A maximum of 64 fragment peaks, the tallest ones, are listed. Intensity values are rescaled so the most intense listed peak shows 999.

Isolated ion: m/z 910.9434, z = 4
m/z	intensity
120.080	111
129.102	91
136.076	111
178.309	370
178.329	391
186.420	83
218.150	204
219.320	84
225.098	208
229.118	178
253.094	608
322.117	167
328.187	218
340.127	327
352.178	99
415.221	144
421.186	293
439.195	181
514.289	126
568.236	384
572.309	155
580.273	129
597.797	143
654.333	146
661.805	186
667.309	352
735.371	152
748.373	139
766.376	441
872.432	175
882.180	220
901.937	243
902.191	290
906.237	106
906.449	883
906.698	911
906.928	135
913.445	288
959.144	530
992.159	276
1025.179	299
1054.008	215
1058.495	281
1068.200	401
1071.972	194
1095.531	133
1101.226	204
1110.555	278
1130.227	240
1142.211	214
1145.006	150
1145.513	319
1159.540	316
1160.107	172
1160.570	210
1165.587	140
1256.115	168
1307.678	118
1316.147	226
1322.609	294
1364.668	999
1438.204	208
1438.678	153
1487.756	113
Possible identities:
#1 DHSVEVVFPPSEQGRDDVLLVYTGEHYAGPEAK 99%
Modifications: none
Molecular formula: C162H242N42O54
Theoretical neutral mass: 3639.7482 Da
Intensity explained: 74%
Cleavages seen: 18 of 32
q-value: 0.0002
Order not fixed by the main ion series: D1-H2, P10-S11, E12-L19, G24-E25, A28-E31, A32-K33
Marked peaks: 120.080 = immonium F; 129.102 = y1-H2O; 136.076 = immonium Y; 218.150 = y2; 225.098 = a2; 229.118 = internal VE; 253.094 = b2; 322.117 = b3-H2O; 328.187 = internal VEV; 340.127 = b3; 415.221 = internal SVEV; 421.186 = b4-H2O; 439.195 = b4; 568.236 = b5; 572.309 = y6; 580.273 = y11²⁺; 597.797 = b11²⁺; 661.805 = y12²⁺; 667.309 = b6; 735.371 = y7; 748.373 = b7-H2O; 766.376 = b7; 872.432 = y8; 906.449 = p-H2O⁴⁺; 906.698 = p-NH3⁴⁺; 913.445 = b8; 959.144 = y26³⁺; 992.159 = y27³⁺; 1025.179 = y28³⁺; 1054.008 = b19²⁺; 1058.495 = y10; 1068.200 = y29³⁺; 1101.226 = y30³⁺; 1110.555 = b20²⁺; 1130.227 = y31³⁺; 1159.540 = y11; 1316.147 = y24²⁺; 1322.609 = y12; 1364.668 = y25²⁺; 1438.204 = y26²⁺; 1487.756 = y27²⁺

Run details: Species listed for the study: Yarrowia lipolytica and Rhodotorula toruloides. Conditions of this sample: strain: IFO0880; material: cells; method: label-free data-dependent acquisition, Orbitrap Fusion Lumos. Digest: trypsin. For these spectra the fragmentation method was HCD.